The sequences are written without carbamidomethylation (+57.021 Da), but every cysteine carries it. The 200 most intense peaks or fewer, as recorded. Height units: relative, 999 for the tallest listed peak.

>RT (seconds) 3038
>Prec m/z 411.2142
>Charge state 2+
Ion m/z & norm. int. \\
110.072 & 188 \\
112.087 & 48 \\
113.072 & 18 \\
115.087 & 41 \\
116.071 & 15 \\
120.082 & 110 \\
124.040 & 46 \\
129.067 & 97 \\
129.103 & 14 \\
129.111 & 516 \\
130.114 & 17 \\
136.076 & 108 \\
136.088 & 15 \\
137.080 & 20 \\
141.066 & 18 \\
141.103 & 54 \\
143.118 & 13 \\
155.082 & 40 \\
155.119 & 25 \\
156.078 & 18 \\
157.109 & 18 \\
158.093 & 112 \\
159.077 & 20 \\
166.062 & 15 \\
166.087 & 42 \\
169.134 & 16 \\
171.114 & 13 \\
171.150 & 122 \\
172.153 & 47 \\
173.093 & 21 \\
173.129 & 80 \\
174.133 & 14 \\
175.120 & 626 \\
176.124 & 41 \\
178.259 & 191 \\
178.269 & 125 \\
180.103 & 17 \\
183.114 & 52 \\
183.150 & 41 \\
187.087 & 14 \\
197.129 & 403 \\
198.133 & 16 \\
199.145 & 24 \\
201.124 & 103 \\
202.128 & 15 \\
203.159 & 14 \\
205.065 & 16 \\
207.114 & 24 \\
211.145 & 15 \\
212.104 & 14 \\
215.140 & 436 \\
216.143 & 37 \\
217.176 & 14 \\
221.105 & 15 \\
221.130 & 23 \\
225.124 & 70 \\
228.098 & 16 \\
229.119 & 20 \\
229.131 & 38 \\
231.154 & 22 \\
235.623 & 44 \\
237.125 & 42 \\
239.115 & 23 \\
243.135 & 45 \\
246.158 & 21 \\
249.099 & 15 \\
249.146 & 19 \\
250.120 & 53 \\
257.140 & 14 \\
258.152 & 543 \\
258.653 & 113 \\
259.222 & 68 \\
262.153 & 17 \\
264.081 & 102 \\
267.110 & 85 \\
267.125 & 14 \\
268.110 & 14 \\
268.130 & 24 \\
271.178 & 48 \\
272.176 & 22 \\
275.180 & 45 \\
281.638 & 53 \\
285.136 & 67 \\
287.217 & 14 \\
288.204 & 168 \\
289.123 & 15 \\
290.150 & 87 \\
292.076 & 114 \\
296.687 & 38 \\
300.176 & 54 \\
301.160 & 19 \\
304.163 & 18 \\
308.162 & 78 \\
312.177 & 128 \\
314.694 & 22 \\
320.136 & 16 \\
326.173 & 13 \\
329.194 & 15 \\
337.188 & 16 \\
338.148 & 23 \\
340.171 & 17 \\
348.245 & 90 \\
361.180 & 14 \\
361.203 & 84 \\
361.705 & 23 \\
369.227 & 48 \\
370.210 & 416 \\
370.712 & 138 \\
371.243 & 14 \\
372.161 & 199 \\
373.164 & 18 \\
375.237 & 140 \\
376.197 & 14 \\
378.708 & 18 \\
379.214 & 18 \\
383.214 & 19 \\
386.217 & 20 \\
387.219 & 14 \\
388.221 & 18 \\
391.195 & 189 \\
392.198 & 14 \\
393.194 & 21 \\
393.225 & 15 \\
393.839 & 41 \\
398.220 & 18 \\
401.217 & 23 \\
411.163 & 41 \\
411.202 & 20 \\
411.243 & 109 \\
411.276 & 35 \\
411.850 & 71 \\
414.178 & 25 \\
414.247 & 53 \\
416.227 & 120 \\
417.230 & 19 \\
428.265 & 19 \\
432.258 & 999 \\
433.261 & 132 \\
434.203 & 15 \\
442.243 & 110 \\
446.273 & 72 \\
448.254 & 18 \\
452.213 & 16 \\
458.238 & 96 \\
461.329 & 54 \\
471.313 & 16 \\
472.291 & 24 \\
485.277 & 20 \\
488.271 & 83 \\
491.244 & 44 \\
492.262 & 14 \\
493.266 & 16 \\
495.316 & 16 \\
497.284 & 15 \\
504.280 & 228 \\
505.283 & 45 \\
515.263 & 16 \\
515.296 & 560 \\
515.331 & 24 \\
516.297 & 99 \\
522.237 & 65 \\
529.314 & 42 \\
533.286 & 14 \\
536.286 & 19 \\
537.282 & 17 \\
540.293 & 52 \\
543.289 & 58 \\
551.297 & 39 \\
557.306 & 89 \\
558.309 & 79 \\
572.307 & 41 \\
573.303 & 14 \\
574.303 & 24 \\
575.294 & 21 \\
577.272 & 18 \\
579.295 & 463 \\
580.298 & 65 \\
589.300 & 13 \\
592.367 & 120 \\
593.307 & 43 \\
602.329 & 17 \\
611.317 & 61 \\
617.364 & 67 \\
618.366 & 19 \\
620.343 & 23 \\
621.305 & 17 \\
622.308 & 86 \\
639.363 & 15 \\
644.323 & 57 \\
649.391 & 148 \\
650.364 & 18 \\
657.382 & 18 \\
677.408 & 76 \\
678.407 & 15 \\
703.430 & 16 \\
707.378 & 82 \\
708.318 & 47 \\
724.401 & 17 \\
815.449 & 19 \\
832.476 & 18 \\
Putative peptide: EIM[Oxidation]GSIR, probability 98%
Modifications: oxidation on M3 | Formula: C33H60N10O12S | Theoretical neutral mass: 820.4113 Da | Matched intensity: 38% | Bond coverage: 5 of 6 | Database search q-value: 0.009 | Taxon: Rhizobium etli | Precursor neutral mass: 820.414 Da | Residues the ladder does not order: E1-I2
Ions assigned: {"432.26": "y4", "175.12": "y1", "515.30": "y5-64", "258.15": "y5-64^2", "579.30": "y5", "215.14": "a2", "372.16": "b3-18", "288.20": "y2", "375.24": "y3", "433.26": "y4 isotope", "258.65": "y5-64^2 isotope", "158.09": "y1-17", "516.30": "y5-64 isotope", "290.15": "y5^2", "225.12": "b2-18", "580.30": "y5 isotope", "414.25": "y4-18", "281.64": "y5-17^2", "271.18": "y2-17", "112.09": "immonium R-17", "243.14": "b2", "176.12": "y1 isotope", "216.14": "a2 isotope", "379.21": "prec-64^2", "157.11": "y1-18", "373.16": "b3-18 isotope", "326.17": "b3-64"}

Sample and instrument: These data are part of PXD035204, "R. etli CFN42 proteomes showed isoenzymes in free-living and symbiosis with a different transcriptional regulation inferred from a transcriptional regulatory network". The material is from Rhizobium etli CFN 42. Sample conditions: strain: CFN42; material: bacteroids from root nodules; setting: symbiosis with Phaseolus vulgaris; time: 18 days post-inoculation. For digestion, trypsin was used. The measurements used LTQ as the mass spectrometer and HCD for fragmentation.